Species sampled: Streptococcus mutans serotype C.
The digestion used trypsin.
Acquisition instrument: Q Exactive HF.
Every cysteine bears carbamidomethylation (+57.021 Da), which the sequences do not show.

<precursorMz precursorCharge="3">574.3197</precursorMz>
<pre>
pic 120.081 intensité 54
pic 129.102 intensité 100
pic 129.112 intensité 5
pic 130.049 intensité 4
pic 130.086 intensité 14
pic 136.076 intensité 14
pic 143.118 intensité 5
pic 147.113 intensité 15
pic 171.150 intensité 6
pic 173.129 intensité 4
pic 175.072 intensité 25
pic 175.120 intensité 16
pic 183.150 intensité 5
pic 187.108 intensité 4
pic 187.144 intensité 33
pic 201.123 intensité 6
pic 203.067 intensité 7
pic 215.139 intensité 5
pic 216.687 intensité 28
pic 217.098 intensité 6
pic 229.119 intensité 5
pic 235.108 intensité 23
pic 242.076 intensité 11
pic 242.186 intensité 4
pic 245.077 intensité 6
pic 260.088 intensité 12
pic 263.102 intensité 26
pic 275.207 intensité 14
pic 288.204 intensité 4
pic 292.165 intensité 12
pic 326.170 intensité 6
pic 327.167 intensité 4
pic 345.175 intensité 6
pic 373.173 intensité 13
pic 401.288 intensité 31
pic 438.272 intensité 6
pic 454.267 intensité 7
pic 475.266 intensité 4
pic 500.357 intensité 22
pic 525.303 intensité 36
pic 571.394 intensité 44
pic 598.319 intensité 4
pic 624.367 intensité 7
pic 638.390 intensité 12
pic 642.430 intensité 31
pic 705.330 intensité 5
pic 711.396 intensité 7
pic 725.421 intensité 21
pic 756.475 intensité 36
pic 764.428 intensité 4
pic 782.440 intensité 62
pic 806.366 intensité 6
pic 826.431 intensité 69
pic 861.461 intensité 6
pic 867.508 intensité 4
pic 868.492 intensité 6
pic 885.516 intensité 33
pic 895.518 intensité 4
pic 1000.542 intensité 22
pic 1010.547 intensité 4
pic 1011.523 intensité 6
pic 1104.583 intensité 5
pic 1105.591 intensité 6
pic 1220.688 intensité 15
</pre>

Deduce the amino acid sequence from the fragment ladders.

The 3+ precursor ion, m/z 574.3197, has neutral mass 1719.937 Da.

The y ions, taken from the C-terminus, build up from water plus a proton (19.018):
y1 147.113: +128.095 = K
y2 275.207: +128.094 = K
y3 438.272: +163.065 = Y
y4 525.303: +87.031 = S
y5 638.390: +113.087 = L/I
y6 725.421: +87.031 = S
y7 782.440: +57.019 = G
y8 895.518: +113.078 = L/I
y9 1010.547: +115.029 = D
y11 1220.688: +210.141 = maybe L/I + P; order not shown
How far from the last y ion to MH+? 500.26 = a gap, left open

Stepping through the b ions from the N-terminus, beginning from a proton (1.007):
b2 203.067: +202.060 = maybe A + M, or D + S; order not shown
b3 260.088: +57.021 = G
b4 373.173: +113.085 = L/I
b6 598.319: +225.146 = maybe K + P; order not shown
b7 711.396: +113.077 = L/I
b8 826.431: +115.035 = D

Given the precursor mass, the b ion at 373.173 and the y ion at 1220.688 break bonds that are 128.09 apart: K
Given the precursor mass, the b ion at 598.319 and the y ion at 1220.688 break bonds that are 97.06 apart: P

Putting the steps together: {202.060}GLKPLDLGSLSYKK. This is not a full sequence. L = Leu or Ile.

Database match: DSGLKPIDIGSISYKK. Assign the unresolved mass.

202.060 = DS (calculated 202.059)
Peptide mass: 1719.941 Da (calculated).

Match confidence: 99%
Peak identities:
- y1-18, 129.102
- b8, 826.431
- y7, 782.440
- y4, 525.303
- a2, 175.072
- y6, 725.421
- y1, 147.113
- y11, 1220.688
- immonium Y, 136.076
- y1-17, 130.086
- y2, 275.207
- b4, 373.173
- y5, 638.390
- b3, 260.088
- b3-18, 242.076
- b7, 711.396
- b2, 203.067
- internal KPID, 454.267
- y3, 438.272
- a4, 345.175
- internal PID, 326.170
- y7-18, 764.428
- y8, 895.518
- y9, 1010.547
- b6, 598.319